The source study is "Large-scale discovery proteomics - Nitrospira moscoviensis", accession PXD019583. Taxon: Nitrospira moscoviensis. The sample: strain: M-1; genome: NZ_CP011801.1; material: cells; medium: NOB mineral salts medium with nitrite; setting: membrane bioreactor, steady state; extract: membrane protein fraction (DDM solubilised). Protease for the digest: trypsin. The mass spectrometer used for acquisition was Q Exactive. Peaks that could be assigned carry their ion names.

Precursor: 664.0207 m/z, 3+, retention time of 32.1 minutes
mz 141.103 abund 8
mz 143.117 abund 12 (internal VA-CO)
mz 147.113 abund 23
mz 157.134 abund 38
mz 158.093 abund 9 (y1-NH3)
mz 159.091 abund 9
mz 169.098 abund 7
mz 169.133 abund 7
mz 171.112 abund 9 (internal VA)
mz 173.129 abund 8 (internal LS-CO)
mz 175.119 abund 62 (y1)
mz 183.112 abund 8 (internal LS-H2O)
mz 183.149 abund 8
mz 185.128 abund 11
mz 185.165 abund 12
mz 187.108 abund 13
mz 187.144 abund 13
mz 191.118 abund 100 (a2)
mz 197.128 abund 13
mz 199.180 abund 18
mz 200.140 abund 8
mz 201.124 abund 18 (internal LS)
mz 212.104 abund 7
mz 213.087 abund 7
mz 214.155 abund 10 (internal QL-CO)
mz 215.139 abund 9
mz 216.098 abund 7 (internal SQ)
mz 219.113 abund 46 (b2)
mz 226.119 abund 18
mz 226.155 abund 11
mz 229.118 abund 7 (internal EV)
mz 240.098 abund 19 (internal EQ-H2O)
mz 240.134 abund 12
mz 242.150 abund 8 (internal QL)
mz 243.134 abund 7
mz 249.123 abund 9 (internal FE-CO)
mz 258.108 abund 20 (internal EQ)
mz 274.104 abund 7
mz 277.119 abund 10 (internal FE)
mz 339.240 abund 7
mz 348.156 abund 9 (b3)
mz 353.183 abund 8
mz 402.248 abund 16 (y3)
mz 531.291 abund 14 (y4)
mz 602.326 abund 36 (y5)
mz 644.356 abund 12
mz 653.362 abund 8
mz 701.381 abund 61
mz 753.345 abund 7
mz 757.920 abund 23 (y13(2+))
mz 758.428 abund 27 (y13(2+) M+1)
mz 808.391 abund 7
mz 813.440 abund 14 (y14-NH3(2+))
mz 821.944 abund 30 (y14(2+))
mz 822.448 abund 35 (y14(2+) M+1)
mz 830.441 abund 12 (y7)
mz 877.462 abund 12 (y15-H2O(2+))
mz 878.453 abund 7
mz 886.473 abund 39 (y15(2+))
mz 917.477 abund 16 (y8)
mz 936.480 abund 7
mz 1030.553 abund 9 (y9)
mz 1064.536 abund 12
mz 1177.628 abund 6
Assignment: AFEQLSQRLSEVAEQVR, 0.99
Mods: none
Calculated mass: 1989.0280 Da
Precursor error: +6.2 ppm
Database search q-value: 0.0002
Source protein: Uncharacterized protein (NITMOv2_4574, A0A0K2GK18)
Precursor neutral mass: 1989.040 Da